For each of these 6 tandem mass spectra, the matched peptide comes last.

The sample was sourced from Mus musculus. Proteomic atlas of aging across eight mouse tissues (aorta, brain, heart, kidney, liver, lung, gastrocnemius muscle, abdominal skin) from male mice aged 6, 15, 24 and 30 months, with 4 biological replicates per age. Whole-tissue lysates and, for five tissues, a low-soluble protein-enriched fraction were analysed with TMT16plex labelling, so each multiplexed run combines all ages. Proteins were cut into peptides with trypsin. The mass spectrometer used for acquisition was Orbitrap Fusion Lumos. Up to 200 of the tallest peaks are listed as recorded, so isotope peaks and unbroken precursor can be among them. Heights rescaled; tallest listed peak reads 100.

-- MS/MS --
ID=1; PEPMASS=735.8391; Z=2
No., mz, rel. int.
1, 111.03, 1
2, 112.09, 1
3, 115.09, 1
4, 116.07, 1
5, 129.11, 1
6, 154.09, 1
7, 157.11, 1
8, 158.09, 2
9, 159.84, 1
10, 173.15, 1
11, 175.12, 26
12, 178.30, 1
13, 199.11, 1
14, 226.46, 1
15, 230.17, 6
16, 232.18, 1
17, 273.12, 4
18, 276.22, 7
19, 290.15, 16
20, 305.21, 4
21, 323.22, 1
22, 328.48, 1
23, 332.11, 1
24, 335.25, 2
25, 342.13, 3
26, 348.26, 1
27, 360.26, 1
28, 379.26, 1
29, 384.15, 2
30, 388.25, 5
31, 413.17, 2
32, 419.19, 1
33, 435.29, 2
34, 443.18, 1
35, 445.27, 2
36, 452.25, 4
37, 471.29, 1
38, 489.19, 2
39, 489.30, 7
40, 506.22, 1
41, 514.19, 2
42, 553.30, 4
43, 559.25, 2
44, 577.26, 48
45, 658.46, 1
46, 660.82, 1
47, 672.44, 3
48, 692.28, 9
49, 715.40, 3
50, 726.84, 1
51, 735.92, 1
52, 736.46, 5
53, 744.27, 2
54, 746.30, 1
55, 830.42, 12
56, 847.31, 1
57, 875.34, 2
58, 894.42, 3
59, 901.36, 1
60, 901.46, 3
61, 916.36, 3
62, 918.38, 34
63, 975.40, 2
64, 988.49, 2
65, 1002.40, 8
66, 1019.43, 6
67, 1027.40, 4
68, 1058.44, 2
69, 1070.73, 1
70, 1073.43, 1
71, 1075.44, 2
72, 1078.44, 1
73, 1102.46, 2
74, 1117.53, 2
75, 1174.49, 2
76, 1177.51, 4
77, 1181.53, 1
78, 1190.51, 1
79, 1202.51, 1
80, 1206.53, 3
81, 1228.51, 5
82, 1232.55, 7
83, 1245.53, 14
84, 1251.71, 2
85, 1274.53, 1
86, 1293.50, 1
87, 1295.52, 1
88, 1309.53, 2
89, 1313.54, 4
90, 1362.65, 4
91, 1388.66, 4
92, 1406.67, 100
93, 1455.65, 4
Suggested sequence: [TMTpro]-M[Oxidation]TPEDASEDR
Reliability: secure
Elemental formula: C52[13C]7H96N14[15N]2O25S | Mass error: +0.5 ppm | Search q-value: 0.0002
Identified fragments: 112.09 = imm. R-NH3, 129.11 = imm. R, 157.11 = y1-H2O, 158.09 = y1-NH3, 175.12 = y1, 273.12 = y2-NH3, 290.15 = y2, 305.21 = intact tag, 332.11 = SED internal, 342.13 = PED internal, 413.17 = PEDA internal, 419.19 = y3, 443.18 = TPED internal, 452.25 = b1, 489.19 = y4-NH3, 489.30 = b2-CH4SO, 506.22 = y4, 553.30 = b2, 559.25 = y5-H2O, 577.26 = y5, 692.28 = y6, 715.40 = b4-CH4SO, 726.84 = p-H2O++, 830.42 = b5-CH4SO, 894.42 = b5, 901.46 = b6-CH4SO, 918.38 = y8, 988.49 = b7-CH4SO, 1002.40 = y9-NH3, 1019.43 = y9, 1117.53 = b8-CH4SO, 1181.53 = b8

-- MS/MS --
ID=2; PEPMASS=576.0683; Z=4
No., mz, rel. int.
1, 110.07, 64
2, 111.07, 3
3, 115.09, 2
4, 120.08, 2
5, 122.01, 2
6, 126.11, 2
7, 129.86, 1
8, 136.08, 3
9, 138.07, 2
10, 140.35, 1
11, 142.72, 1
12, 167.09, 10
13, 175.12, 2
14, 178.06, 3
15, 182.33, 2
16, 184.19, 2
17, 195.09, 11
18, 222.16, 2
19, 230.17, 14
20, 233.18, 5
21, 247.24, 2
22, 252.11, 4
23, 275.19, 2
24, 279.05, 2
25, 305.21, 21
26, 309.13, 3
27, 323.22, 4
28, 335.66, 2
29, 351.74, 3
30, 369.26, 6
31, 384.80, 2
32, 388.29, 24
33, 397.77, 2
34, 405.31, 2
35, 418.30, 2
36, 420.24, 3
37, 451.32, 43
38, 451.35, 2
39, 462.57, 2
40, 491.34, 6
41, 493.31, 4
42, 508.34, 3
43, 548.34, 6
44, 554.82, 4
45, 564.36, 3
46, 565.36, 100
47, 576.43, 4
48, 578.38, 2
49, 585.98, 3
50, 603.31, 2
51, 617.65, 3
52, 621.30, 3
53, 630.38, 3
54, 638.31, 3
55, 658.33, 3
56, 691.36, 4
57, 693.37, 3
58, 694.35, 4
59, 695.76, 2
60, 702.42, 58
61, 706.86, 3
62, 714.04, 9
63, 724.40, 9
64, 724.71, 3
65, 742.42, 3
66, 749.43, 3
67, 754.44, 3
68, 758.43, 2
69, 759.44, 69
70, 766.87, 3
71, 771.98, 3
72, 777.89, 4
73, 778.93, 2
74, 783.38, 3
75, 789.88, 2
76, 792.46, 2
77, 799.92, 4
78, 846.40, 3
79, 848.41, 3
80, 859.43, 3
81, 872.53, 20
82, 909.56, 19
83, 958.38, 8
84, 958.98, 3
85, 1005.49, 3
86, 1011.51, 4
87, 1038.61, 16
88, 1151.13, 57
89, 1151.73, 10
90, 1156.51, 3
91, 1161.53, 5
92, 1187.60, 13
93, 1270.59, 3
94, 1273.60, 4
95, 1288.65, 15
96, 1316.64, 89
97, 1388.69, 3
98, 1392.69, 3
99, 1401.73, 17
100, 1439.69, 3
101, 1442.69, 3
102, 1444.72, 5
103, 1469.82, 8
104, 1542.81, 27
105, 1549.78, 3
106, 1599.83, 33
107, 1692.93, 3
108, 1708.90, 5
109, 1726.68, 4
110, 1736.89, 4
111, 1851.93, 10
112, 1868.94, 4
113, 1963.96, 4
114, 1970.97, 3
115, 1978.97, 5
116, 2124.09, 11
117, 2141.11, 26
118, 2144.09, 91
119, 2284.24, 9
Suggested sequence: [+304.2071]-K[+304.2071]GDEC[+45.9877]ELLGHNK[+304.2071]
Reliability: probable
Identified fragments: 110.07 = imm. H, 111.07 = imm. H isotope, 167.09 = GH-CO internal, 195.09 = GH internal, 252.11 = HN internal, 279.05 = EC[+45.9877] internal, 305.21 = intact tag, 309.13 = GHN internal, 369.26 = b1++, 397.77 = b2++, 451.32 = y1, 493.31 = y6++, 548.34 = y2-NH3, 565.36 = y2, 617.65 = b11+++, 702.42 = y3, 742.42 = y4-NH3, 759.44 = y4, 872.53 = y5, 909.56 = b3, 1038.61 = b4, 1151.13 = p++, 1187.60 = b5, 1288.65 = a6, 1316.64 = b6, 1392.69 = y9, 1542.81 = b8, 1599.83 = b9, 1708.90 = a10, 1736.89 = b10

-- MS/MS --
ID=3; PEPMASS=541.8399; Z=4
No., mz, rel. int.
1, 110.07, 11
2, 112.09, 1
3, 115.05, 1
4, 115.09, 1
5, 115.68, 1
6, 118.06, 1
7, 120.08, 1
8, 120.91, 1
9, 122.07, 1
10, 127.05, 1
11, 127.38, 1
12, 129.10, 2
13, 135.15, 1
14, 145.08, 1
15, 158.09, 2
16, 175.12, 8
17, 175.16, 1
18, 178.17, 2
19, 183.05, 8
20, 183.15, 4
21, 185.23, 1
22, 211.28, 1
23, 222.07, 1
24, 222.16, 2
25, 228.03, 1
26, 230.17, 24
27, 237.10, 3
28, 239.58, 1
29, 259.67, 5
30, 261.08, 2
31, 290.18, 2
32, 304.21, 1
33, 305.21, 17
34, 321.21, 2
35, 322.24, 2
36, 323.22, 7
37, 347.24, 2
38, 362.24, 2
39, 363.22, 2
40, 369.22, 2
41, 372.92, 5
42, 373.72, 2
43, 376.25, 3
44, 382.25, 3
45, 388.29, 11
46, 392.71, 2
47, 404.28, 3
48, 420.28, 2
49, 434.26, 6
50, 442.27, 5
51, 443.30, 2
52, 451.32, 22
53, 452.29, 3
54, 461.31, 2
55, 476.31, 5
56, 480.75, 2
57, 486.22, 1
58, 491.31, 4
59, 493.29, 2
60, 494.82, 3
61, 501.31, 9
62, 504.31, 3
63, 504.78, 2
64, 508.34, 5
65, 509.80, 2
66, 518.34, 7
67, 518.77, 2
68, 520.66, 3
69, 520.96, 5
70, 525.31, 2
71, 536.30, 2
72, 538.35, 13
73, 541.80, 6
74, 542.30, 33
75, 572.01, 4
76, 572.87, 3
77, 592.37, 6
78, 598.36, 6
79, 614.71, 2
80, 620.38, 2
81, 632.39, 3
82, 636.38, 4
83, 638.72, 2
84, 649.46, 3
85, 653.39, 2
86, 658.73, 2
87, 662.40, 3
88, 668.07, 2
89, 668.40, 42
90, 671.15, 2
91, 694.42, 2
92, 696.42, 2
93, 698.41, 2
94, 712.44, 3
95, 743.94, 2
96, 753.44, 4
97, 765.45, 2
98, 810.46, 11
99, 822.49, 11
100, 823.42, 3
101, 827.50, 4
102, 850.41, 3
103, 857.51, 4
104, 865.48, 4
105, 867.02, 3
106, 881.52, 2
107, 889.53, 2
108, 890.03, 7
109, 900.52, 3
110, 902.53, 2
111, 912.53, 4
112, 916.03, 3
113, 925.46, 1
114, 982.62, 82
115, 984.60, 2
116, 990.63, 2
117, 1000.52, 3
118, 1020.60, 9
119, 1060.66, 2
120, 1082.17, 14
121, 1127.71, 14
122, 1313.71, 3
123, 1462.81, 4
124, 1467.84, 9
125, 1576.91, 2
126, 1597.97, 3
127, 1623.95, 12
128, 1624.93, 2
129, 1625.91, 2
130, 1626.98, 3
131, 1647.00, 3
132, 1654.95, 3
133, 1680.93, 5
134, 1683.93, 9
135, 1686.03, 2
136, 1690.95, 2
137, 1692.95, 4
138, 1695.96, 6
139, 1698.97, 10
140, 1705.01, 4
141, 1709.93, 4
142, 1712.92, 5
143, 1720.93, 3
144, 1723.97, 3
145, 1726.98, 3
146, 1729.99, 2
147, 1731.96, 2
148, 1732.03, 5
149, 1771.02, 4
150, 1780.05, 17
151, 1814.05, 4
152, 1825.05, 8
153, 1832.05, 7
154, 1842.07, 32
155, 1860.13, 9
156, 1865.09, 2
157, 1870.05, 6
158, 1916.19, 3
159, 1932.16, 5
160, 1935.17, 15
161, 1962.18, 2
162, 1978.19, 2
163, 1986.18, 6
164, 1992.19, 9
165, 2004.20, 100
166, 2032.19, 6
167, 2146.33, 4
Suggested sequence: [TMTpro]-GRPPK[TMTpro]PLGGGTSK[TMTpro]
Reliability: secure
Elemental formula: C78[13C]21H169N21[15N]6O25 | Mass error: -0.2 ppm | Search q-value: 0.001
Identified fragments: 112.09 = imm. R-NH3, 135.15 = reporter, 259.67 = b2++, 305.21 = intact tag, 362.24 = b1, 382.25 = b5+++, 451.32 = y1, 452.29 = b7+++, 501.31 = b2-NH3, 518.34 = b2, 538.35 = y2, 572.01 = b12+++, 572.87 = b5++, 598.36 = b3-NH3, 696.42 = y4, 712.44 = b4, 753.44 = y5, 810.46 = y6, 857.51 = b12++, 1020.60 = y8, 1127.71 = b5-NH3, 1626.98 = b11, 1647.00 = y11

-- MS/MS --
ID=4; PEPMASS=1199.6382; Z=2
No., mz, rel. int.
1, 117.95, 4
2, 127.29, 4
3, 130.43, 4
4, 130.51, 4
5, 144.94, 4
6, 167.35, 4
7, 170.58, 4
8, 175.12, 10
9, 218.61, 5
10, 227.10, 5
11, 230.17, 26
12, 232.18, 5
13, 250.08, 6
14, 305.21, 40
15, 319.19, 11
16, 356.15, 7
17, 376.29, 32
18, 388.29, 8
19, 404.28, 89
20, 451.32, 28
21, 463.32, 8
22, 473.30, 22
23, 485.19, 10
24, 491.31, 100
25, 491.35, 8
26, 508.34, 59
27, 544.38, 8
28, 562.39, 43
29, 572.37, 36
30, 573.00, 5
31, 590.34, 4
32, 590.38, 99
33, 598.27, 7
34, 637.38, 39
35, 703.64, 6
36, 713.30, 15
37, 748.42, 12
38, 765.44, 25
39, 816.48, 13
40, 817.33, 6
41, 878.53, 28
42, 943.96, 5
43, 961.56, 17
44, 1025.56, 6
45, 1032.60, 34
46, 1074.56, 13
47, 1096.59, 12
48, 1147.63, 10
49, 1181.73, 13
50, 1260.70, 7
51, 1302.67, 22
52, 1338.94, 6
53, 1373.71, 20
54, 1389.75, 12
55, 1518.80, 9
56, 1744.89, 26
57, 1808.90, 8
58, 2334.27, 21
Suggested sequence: [TMTpro]-VSVPEEELDAM[Oxidation]LQEGK[TMTpro]
Reliability: secure
Elemental formula: C91[13C]14H174N20[15N]4O36S | Mass error: +1.0 ppm | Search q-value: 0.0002
Identified fragments: 227.10 = PE internal, 305.21 = intact tag, 356.15 = PEE internal, 376.29 = a1, 404.28 = b1, 451.32 = y1, 463.32 = a2, 473.30 = b2-H2O, 485.19 = PEEE internal, 491.31 = b2, 508.34 = y2, 562.39 = a3, 572.37 = b3-H2O, 590.38 = b3, 598.27 = PEEEL internal, 637.38 = y3, 713.30 = PEEELD internal, 748.42 = y4-NH3, 765.44 = y4, 816.48 = b5, 878.53 = y5, 961.56 = y6-CH4SO, 1025.56 = y6, 1032.60 = y7-CH4SO, 1074.56 = b7, 1096.59 = y7, 1147.63 = y8-CH4SO, 1302.67 = b9, 1373.71 = b10, 1389.75 = y10-CH4SO, 1518.80 = y11-CH4SO, 1744.89 = y13-CH4SO, 1808.90 = y13

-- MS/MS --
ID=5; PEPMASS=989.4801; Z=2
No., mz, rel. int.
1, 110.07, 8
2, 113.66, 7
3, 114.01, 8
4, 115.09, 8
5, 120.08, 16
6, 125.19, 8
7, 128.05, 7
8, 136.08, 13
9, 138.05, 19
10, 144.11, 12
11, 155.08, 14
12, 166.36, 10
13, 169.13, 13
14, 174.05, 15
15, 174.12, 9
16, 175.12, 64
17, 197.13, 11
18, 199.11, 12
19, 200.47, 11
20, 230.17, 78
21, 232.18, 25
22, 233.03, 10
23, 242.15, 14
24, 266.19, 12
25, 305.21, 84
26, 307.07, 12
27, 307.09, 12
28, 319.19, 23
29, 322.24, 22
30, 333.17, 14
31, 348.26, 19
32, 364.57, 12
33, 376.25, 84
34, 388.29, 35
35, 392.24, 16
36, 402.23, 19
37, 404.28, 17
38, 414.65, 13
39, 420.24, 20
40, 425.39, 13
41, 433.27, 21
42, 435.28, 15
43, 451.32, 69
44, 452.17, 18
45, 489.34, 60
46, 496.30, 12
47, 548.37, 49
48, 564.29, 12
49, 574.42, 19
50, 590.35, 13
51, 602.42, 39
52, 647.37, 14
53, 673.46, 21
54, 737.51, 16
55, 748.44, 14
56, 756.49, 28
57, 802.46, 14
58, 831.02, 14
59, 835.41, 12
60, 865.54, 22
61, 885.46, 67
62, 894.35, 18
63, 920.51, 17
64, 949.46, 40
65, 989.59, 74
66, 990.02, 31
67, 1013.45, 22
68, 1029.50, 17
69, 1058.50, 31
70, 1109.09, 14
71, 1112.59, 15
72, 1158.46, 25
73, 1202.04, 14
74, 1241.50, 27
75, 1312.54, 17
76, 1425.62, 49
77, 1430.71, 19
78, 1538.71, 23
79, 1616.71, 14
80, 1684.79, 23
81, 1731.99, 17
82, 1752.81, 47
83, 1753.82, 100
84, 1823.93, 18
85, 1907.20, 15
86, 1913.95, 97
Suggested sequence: [+304.2071]-ALLAM[+15.9949]YTNQAEQC[+45.9877]R
Reliability: probable
Identified fragments: 136.08 = imm. Y, 175.12 = y1, 305.21 = intact tag, 307.09 = y2-NH3, 348.26 = a1, 376.25 = b1, 452.17 = y3, 489.34 = b2, 574.42 = a3, 602.42 = b3, 673.46 = b4, 756.49 = b5-CH4SO, 894.35 = y7, 1158.46 = y9, 1241.50 = y10-CH4SO, 1312.54 = y11-CH4SO, 1425.62 = y12-CH4SO, 1538.71 = y13-CH4SO

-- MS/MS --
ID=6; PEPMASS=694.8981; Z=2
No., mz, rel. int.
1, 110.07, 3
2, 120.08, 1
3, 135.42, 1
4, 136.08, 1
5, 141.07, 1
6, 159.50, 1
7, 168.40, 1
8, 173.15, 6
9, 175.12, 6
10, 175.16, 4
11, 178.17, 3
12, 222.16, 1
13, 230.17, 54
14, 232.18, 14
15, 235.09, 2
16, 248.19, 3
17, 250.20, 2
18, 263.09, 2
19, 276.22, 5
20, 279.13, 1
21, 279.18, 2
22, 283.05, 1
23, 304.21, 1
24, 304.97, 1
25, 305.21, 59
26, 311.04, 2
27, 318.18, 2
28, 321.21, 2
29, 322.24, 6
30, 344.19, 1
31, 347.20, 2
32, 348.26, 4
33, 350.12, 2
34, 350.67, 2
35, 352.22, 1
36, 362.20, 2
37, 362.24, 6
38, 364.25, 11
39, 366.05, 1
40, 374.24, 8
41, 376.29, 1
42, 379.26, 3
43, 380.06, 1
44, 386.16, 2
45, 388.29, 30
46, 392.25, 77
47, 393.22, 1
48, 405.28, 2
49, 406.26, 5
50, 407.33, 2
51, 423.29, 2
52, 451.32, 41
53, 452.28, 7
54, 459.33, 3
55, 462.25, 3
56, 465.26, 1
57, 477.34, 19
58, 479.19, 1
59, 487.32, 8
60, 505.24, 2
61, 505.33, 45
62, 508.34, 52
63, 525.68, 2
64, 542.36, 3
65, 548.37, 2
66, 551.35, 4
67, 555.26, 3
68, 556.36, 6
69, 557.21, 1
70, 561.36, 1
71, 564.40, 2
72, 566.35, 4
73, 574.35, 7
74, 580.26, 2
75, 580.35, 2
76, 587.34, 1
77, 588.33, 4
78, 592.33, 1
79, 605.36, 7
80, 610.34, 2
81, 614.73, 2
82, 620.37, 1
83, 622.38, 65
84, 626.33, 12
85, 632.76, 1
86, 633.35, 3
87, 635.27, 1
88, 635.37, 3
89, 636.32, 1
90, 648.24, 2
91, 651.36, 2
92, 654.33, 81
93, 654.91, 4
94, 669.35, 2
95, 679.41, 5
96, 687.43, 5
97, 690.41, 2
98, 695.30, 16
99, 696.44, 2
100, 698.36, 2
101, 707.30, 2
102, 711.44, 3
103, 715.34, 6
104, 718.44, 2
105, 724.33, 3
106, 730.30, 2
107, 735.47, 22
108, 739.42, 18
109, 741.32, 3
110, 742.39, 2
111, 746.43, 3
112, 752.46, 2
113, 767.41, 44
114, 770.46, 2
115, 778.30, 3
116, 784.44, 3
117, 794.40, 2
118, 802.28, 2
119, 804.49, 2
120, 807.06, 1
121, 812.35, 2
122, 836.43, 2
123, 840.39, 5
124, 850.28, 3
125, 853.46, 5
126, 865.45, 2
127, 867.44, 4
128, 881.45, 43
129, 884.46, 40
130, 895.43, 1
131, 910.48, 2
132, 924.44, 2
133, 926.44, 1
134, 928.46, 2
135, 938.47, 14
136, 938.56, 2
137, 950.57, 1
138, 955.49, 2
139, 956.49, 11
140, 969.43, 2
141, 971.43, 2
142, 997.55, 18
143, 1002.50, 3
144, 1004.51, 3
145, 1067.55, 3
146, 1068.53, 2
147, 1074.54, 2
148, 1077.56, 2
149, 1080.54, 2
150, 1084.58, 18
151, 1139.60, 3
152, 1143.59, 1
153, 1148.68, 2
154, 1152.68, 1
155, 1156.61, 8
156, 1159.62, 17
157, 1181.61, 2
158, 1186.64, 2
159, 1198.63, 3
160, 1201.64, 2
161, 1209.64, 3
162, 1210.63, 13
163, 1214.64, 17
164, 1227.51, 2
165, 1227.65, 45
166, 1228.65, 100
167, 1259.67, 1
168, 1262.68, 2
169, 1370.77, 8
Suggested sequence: [+304.2071]-SIC[+45.9877]INGK[+304.2071]
Reliability: probable
Identified fragments: 235.09 = IC[+45.9877]-CO internal, 263.09 = IC[+45.9877] internal, 305.21 = intact tag, 364.25 = a1, 392.25 = b1, 451.32 = y1, 477.34 = a2, 487.32 = b2-H2O, 505.33 = b2, 508.34 = y2, 605.36 = y3-NH3, 622.38 = y3, 626.33 = a3, 636.32 = b3-H2O, 654.33 = b3, 718.44 = y4-NH3, 735.47 = y4, 739.42 = a4, 767.41 = b4, 853.46 = a5, 867.44 = y5-NH3, 881.45 = b5, 884.46 = y5, 910.48 = a6, 938.47 = b6, 997.55 = y6